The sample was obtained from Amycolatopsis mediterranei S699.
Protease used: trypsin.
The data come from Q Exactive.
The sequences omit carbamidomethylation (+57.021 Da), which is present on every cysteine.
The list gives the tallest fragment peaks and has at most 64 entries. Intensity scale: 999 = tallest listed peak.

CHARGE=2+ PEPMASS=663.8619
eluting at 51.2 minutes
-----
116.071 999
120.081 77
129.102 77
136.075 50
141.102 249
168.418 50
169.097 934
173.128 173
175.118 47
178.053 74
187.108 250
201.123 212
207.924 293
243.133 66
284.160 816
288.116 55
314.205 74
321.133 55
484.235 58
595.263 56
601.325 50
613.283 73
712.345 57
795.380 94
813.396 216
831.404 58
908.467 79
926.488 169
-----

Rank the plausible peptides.
  SLLETGETIVPAP, probability 99%

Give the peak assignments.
[(116.071, "y1"), (169.097, "y2-H2O"), (173.128, "a2"), (187.108, "y2"), (201.123, "b2"), (243.133, "int LE"), (284.160, "y3"), (288.116, "int ETG"), (314.205, "b3"), (601.325, "b6"), (712.345, "b7-H2O"), (813.396, "b8-H2O"), (831.404, "b8"), (926.488, "b9-H2O")]

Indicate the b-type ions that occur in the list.
b2, b3, b6 and b8.